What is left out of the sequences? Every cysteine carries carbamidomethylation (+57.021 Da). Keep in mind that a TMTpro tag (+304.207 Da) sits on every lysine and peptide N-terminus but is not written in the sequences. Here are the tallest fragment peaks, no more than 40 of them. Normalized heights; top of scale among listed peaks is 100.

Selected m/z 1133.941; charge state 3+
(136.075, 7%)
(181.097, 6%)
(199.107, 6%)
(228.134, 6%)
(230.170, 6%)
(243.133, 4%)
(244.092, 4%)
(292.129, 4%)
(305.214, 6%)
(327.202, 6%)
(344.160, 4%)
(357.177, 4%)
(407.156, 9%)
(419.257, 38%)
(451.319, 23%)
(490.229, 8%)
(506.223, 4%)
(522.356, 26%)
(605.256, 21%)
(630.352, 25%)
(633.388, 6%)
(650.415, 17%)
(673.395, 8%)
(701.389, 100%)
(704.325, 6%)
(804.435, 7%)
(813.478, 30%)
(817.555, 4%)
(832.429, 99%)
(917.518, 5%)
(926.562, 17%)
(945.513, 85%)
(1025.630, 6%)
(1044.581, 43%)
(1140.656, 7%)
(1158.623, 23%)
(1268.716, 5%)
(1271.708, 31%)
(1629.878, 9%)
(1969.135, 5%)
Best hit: NPNAMLVNLEEGLAPTYQDVLYQAK, 0.99
PTMs: only the fixed ones
Molecular formula: C140[13C]14H245N33[15N]4O46S
Monoisotopic mass: 3398.8041 Da
Intensity explained: 97%
Bond coverage: 17 of 24
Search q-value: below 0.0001
Observed mass: 3398.801 Da
Assigned peaks: 701.389 [b4]; 832.429 [b5]; 945.513 [b6]; 1044.581 [b7]; 419.257 [b1]; 1271.708 [b9]; 813.478 [y4]; 522.356 [y2]; 630.352 [b3]; 1158.623 [b8]; 451.319 [y1]; 605.256 [int PTYQD]; 650.415 [y3]; 926.562 [y5]; 1629.878 [y11]; 407.156 [int YQD]; 673.395 [a4]; 490.229 [int PTYQ]; 804.435 [a5]; 136.075 [imm. Y]; 1140.656 [y7]; 181.097 [int PT-H2O]; 327.202 [int LVN]; 633.388 [y3-NH3]; 305.214 [tag ion]; 704.325 [int PTYQDV]; 228.134 [int NL]; 1025.630 [y6]; 199.107 [int PT]; 917.518 [a6]; 1268.716 [y8]; 243.133 [int LE]; 292.129 [int YQ]; 506.223 [int YQDV]; 357.177 [int NLE]; 244.092 [int QD]

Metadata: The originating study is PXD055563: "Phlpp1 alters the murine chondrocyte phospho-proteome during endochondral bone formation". In terms of species, the sample is from Mus musculus. Experimental condition: material: chondrocytes; extract: total protein (unenriched); fraction: 06. Protein cleavage by trypsin. Run on Orbitrap Fusion Lumos.